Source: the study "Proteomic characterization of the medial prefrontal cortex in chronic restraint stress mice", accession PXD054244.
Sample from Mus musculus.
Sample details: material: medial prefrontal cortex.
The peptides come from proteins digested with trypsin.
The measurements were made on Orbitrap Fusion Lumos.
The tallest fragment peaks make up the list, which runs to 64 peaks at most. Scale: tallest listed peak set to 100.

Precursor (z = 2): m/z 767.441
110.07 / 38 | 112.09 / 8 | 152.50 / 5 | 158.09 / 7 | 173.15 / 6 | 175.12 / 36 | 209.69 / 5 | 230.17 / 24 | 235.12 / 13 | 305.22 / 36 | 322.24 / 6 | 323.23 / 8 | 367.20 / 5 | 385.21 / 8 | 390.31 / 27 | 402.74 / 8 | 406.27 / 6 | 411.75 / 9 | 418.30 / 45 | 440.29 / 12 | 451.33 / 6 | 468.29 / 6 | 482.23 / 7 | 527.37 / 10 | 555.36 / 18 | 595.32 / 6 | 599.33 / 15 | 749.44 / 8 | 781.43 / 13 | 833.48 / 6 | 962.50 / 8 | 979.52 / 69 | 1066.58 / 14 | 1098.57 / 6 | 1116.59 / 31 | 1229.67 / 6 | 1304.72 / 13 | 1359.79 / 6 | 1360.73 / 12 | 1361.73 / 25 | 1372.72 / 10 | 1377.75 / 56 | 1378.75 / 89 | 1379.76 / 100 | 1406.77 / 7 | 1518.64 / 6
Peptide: [TMTpro]-IHPTSVISGYR (confidence 99%)
PTMs: a TMTpro tag on the N-terminus | Monoisotopic mass: 1532.8636 Da | Share of listed intensity explained: 45% | Cleavages seen: 6 of 10 | Residues whose order the peaks leave open: P3-T4, S5-V6, S8-Y10
Fragment ions:
110.07 / 38 imm H | 112.09 / 8 imm R-NH3 | 152.50 / 5 n/a | 158.09 / 7 y1-NH3 | 173.15 / 6 n/a | 175.12 / 36 y1 | 209.69 / 5 n/a | 230.17 / 24 n/a | 235.12 / 13 n/a | 305.22 / 36 whole tag | 322.24 / 6 n/a | 323.23 / 8 n/a | 367.20 / 5 n/a | 385.21 / 8 internal-PTSV | 390.31 / 27 a1 | 402.74 / 8 n/a | 406.27 / 6 n/a | 411.75 / 9 b5-H2O^2 | 418.30 / 45 b1 | 440.29 / 12 n/a | 451.33 / 6 n/a | 468.29 / 6 n/a | 482.23 / 7 y4 | 527.37 / 10 a2 | 555.36 / 18 b2 | 595.32 / 6 y5 | 599.33 / 15 n/a | 749.44 / 8 n/a | 781.43 / 13 y7 | 833.48 / 6 n/a | 962.50 / 8 y9-NH3 | 979.52 / 69 y9 | 1066.58 / 14 n/a | 1098.57 / 6 y10-H2O | 1116.59 / 31 y10 | 1229.67 / 6 n/a | 1304.72 / 13 n/a | 1359.79 / 6 b10 | 1360.73 / 12 n/a | 1361.73 / 25 n/a | 1372.72 / 10 n/a | 1377.75 / 56 n/a | 1378.75 / 89 n/a | 1379.76 / 100 n/a | 1406.77 / 7 n/a | 1518.64 / 6 n/a